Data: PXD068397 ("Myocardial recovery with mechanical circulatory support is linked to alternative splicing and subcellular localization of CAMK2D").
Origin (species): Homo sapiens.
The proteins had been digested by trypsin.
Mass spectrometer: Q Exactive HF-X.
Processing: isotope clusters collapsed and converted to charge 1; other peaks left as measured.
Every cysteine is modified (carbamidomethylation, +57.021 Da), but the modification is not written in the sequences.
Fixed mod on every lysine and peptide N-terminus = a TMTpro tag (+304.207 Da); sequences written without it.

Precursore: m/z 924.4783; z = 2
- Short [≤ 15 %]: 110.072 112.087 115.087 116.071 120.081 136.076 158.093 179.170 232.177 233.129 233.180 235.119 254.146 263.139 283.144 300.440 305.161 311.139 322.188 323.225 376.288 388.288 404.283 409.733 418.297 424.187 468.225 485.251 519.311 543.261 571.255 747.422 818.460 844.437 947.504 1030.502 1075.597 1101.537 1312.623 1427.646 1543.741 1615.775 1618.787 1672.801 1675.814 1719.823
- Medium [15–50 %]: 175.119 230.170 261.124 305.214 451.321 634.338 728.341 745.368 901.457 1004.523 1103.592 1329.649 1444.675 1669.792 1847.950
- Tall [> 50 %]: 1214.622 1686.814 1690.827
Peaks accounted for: y10 = 1214.622; y7 = 901.457; precursor = 1847.950; y11 = 1329.649; y5 = 745.368; y1 = 175.119; b3 = 634.338; b7 = 1004.523; y5-NH3 = 728.341; y12 = 1444.675; whole tag = 305.214; internal PY = 261.124; b8 = 1103.592; internal PYY = 424.187; b1 = 404.283; a1 = 376.288; b4 = 747.422; imm(F) = 120.081; b2 = 519.311; y9 = 1101.537; imm(Y) = 136.076; b5 = 818.460; internal PY-CO = 233.129; y3-NH3 = 468.225; y8 = 1030.502; y2-NH3 = 305.161; b6 = 947.504; y1-NH3 = 158.093; a8 = 1075.597; y2 = 322.188; y3 = 485.251; internal YF-CO = 283.144; imm(R-NH3) = 112.087; internal YF = 311.139; y6 = 844.437; internal PYYF = 571.255; y11-NH3 = 1312.623; y12-NH3 = 1427.646
Top hit: VN(+0.98)DLAEGVPYYFR
Confidence: very strong
Alternative assignments: none in contention
PTMs: deamidation on N2
Chemical formula: C80[13C]7H127N17[15N]2O25
Mass error: -0.3 ppm
Protein's organism: Homo sapiens